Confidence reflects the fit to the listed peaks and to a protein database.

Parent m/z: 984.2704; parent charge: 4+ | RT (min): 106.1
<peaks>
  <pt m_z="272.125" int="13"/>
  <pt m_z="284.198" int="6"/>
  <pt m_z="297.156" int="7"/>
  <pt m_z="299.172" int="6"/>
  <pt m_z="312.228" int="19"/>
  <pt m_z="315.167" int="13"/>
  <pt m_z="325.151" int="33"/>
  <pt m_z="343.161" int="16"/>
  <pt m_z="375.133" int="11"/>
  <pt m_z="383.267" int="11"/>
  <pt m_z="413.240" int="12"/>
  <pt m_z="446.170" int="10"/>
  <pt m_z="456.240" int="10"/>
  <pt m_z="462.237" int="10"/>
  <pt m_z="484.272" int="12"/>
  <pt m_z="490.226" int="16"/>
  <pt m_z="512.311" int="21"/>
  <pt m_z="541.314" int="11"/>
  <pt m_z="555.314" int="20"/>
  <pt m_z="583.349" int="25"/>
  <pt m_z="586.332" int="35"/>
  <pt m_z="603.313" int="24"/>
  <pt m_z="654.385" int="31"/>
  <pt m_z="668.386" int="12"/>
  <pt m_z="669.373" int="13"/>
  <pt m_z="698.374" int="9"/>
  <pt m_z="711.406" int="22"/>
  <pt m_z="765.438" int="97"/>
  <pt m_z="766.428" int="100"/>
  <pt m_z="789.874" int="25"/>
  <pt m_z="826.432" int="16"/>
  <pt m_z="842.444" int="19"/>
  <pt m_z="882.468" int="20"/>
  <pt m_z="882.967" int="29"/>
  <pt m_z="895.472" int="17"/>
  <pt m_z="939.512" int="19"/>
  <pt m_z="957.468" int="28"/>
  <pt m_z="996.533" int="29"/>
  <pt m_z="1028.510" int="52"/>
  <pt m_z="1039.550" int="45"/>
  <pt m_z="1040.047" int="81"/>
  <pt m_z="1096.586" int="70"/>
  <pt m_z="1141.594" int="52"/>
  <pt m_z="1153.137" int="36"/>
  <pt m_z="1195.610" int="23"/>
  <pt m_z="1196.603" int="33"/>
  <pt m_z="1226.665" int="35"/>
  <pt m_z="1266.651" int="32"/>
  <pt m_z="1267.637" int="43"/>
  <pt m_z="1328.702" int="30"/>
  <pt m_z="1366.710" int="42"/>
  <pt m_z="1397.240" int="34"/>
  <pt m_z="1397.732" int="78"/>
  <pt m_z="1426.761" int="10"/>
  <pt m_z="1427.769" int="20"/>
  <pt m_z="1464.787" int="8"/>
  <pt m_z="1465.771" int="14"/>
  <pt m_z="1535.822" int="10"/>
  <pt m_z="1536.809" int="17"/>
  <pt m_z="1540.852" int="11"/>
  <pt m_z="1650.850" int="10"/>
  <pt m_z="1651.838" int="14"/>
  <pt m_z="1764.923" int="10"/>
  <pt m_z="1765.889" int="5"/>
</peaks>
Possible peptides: {"VVLAEAAGMDALPSSAFLLSNLLDAVVATAEEPPPKNGR": "very strong"}
Mods: none | Share of listed intensity explained: 52% | Bond coverage: 19 of 38 | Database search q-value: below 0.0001 | Protein match: E3 ubiquitin-protein ligase TRIM71 (Trim71, Q1PSW8) | Residues: 97-135
Fragment assignments: y6 at 668.386; y7 at 765.438; y11 at 1195.610; y12 at 1266.651; y14 at 1464.787; y15 at 1535.822; y16 at 1650.850; y17++ at 882.468; y20++ at 1039.550; y27++ at 1397.240; b3 at 312.228; b4 at 383.267; b5 at 512.311; b6 at 583.349; b7 at 654.385; b8 at 711.406; b9 at 842.444; b10 at 957.468; b11 at 1028.510; b12 at 1141.594; AEA internal at 272.125; VLA internal at 284.198; LSN-H2O internal at 297.156; LSN internal at 315.167; AEAA internal at 343.161; AGMD internal at 375.133; VLAE internal at 413.240; PSSAFL internal at 603.313; y17++ 13C at 882.967; y20++ 13C at 1040.047; y27++ 13C at 1397.732

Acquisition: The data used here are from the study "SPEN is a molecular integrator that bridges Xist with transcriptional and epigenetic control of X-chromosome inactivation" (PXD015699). The sample was obtained from Mus musculus. The sample: material: nuclear extract; extract: GFP-trap immunoprecipitate. Protein digestion was performed with trypsin. Instrument used: Q Exactive HF-X. Fragmentation used: HCD.